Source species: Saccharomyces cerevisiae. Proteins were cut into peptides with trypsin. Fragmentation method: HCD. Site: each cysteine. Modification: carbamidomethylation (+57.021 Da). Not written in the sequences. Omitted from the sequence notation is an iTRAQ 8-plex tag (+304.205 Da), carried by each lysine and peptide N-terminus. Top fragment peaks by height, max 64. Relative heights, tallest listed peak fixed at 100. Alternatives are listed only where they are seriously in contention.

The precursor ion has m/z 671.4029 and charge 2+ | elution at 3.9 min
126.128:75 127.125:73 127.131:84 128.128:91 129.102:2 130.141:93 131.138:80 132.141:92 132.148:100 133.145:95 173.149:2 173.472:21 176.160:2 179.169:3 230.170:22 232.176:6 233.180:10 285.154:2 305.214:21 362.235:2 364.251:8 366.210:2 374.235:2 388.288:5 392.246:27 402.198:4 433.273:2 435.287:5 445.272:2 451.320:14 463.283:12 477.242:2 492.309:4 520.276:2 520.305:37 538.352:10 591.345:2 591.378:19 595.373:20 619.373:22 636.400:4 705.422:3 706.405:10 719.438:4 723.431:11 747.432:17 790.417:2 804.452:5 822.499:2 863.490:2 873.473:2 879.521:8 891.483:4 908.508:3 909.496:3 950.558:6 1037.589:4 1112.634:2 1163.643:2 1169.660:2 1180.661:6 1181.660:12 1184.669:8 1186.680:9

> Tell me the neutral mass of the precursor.
The value is 1340.791 Da, the product of (m/z − 1.00728) and 2.

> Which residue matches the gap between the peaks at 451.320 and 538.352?
The difference is 87.032, which corresponds to serine (S), residue mass 87.032.

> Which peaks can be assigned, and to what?
451.320: y1 | 538.352: y2 | 595.373: y3 | 723.431: y4 | 822.499: y5 | 879.521: y6 | 950.558: y7 | 392.246: b1 | 463.283: b2 | 520.305: b3 | 619.373: b4 | 747.432: b5 | 804.452: b6 | 891.483: b7 | 705.422: y4-H2O | 706.405: y4-NH3 | 445.272: b2-H2O | 873.473: b7-H2O | 364.251: a1 | 435.287: a2 | 492.309: a3 | 591.378: a4 | 719.438: a5 | 863.490: a7 | 305.214: whole tag

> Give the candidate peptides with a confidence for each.
SAGVQGSK (99%)

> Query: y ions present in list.
y1, y2, y3, y4, y5, y6 and y7.

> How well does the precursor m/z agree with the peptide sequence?
The error is +2.9 ppm relative to the theoretical m/z of 671.4009.